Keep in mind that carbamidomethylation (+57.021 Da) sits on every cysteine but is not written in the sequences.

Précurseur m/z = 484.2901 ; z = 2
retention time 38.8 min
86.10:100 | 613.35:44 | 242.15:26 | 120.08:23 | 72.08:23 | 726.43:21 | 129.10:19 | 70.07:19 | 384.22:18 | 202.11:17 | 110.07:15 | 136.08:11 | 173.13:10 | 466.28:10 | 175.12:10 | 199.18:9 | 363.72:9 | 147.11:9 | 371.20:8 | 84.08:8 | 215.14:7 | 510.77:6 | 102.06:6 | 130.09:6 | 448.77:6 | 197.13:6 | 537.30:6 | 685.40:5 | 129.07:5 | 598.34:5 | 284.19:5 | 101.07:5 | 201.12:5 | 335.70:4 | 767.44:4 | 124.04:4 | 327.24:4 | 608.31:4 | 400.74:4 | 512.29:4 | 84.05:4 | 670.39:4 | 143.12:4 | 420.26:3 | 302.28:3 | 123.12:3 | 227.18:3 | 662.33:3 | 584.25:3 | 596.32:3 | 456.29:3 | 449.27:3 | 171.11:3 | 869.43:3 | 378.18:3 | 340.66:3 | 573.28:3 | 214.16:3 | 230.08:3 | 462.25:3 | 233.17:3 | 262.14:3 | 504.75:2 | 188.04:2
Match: AGLIFYRK
Posterior probability: 0.99
Calculated mass: 966.5651 Da; Intensity explained: 57%; Bond coverage: 6 of 7; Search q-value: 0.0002; Protein match: Serine hydroxymethyltransferase (SHMT2, D8LFD6); Protein positions: 260-267; Organism: Ectocarpus siliculosus; Observed mass: 966.566 Da; Order taken from the database: Y6-R7
Fragment ions:
86.10:100 (Imm-L/I) | 613.35:44 (y4) | 242.15:26 (b3) | 120.08:23 (Imm-F) | 72.08:23 (n/a) | 726.43:21 (y5) | 129.10:19 (y1-18) | 70.07:19 (n/a) | 384.22:18 (n/a) | 202.11:17 (n/a) | 110.07:15 (n/a) | 136.08:11 (Imm-Y) | 173.13:10 (n/a) | 466.28:10 (y3) | 175.12:10 (n/a) | 199.18:9 (int LI-28) | 363.72:9 (y5^2+) | 147.11:9 (y1) | 371.20:8 (n/a) | 84.08:8 (Imm-K-17) | 215.14:7 (n/a) | 510.77:6 (n/a) | 102.06:6 (n/a) | 130.09:6 (y1-17) | 448.77:6 (y7^2+) | 197.13:6 (n/a) | 537.30:6 (n/a) | 685.40:5 (n/a) | 129.07:5 (b2) | 598.34:5 (n/a) | 284.19:5 (n/a) | 101.07:5 (a2) | 201.12:5 (n/a) | 335.70:4 (n/a) | 767.44:4 (n/a) | 124.04:4 (n/a) | 327.24:4 (n/a) | 608.31:4 (n/a) | 400.74:4 (n/a) | 512.29:4 (n/a) | 84.05:4 (n/a) | 670.39:4 (n/a) | 143.12:4 (int GL-28) | 420.26:3 (y6^2+) | 302.28:3 (n/a) | 123.12:3 (n/a) | 227.18:3 (int LI) | 662.33:3 (n/a) | 584.25:3 (n/a) | 596.32:3 (y4-17) | 456.29:3 (n/a) | 449.27:3 (n/a) | 171.11:3 (int GL) | 869.43:3 (n/a) | 378.18:3 (n/a) | 340.66:3 (n/a) | 573.28:3 (n/a) | 214.16:3 (a3) | 230.08:3 (n/a) | 462.25:3 (n/a) | 233.17:3 (n/a) | 262.14:3 (n/a) | 504.75:2 (n/a) | 188.04:2 (n/a)

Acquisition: Sampled organism(s): Ectocarpus siliculosus. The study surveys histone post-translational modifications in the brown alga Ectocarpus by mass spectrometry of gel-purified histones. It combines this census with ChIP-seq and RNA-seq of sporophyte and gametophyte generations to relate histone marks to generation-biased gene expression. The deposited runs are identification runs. Recorded for this sample: strain: Ec32; material: histones from isolated nuclei; extract: acid-extracted histones, SDS-PAGE gel band, protease digest. The sample was digested using trypsin. The mass spectrometer used was Q Exactive HF-X, with HCD as the fragmentation method.